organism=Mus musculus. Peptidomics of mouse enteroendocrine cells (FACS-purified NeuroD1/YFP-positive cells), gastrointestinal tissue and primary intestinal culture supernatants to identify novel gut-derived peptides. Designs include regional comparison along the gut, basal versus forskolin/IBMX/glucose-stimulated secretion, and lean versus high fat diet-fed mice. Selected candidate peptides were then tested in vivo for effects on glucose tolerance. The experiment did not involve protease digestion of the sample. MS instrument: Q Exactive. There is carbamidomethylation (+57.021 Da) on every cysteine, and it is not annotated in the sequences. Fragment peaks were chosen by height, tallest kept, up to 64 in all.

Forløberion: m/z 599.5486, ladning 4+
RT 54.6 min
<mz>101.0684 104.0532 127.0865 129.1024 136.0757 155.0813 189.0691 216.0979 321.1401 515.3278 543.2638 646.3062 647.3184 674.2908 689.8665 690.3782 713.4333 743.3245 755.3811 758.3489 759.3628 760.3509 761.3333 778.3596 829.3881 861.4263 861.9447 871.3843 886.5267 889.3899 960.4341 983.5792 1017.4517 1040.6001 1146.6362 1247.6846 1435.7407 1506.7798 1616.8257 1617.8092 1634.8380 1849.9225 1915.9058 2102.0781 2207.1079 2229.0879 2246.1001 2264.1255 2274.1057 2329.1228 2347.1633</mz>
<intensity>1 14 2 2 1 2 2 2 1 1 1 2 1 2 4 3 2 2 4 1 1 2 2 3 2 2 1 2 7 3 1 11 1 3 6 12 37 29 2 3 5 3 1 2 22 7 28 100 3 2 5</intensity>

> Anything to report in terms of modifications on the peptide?
None to report.

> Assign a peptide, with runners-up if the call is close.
{"MGSNRGASQAGMTGYGRPRQIIS": "very strong, 99%"}

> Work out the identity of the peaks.
2264.13 (y22), 1435.74 (y13), 1506.78 (y14), 2246.10 (y22-18), 2207.11 (y21), 104.05 (Imm-M), 1247.68 (y11), 1146.64 (y10), 1634.84 (y15), 755.38 (y22(3+)), 689.87 (y12(2+)), 889.39 (b9), 1849.92 (y18), 1617.81 (y15-17), 761.33 (b8), 189.07 (b2), 1616.83 (y15-18), 713.43 (y6), 743.32 (b8-18), 2102.08 (y20-18), 871.38 (b9-18), 216.10 (internal-SQ), 1017.45 (b11), 136.08 (Imm-Y), 960.43 (b10)

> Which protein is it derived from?
Transgelin (Tagln, P37804), residues 179 to 201.